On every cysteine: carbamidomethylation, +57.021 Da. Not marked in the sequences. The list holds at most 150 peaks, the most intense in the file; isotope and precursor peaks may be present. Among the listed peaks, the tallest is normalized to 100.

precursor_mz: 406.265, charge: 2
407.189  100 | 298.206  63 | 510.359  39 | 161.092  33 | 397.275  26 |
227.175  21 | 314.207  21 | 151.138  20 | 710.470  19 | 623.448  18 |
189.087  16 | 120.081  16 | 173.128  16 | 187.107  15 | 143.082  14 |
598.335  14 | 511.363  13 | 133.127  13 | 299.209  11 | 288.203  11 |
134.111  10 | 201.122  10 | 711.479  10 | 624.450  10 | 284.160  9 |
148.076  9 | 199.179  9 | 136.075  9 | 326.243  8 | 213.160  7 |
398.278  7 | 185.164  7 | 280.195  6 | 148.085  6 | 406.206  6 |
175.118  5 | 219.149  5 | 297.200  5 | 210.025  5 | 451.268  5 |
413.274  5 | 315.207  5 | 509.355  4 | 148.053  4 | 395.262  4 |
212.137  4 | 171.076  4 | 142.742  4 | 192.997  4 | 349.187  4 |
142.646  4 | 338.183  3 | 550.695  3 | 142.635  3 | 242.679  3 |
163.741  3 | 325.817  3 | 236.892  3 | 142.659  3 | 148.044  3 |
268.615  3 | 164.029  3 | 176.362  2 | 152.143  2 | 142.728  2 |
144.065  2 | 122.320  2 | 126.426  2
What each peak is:
| m/z | ion |
|---|---|
| 120.081 | F immonium |
| 133.127 | y1-H2O |
| 134.111 | y1-NH3 |
| 151.138 | y1 |
| 152.143 | y1 isotope |
| 161.092 | a2 |
| 171.076 | b2-H2O |
| 173.128 | internal SI-CO |
| 185.164 | internal LV-CO |
| 189.087 | b2 |
| 199.179 | internal IL-CO |
| 201.122 | internal SI |
| 213.160 | internal LV |
| 227.175 | internal IL |
| 280.195 | y2-H2O |
| 284.160 | b3-H2O |
| 298.206 | y2 |
| 299.209 | y2 isotope |
| 314.207 | internal SIL |
| 315.207 | internal SIL isotope |
| 326.243 | internal ILV |
| 397.275 | y3 |
| 398.278 | y3 isotope |
| 413.274 | internal SILV |
| 510.359 | y4 |
| 511.363 | y4 isotope |
| 623.448 | y5 |
| 624.450 | y5 isotope |
| 710.470 | y6 |
| 711.479 | y6 isotope |
Best match: TSILVFK(+4) (confidence 99%)
Modified residues: a SILAC label on K7
Monoisotopic mass: 810.5153 Da
Precursor neutral mass: 810.515 Da

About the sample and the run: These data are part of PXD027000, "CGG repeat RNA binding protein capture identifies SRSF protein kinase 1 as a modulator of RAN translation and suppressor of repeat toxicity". Sampled organism(s): Homo sapiens. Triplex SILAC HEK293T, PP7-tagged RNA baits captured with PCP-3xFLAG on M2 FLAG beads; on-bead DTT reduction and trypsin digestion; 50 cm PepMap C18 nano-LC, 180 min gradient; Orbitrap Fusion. Sample details: strain: HEK293T; material: cells; extract: FLAG pull-down of PP7-tagged RNA. Digestion enzyme: trypsin. Measured on Orbitrap Fusion (HCD).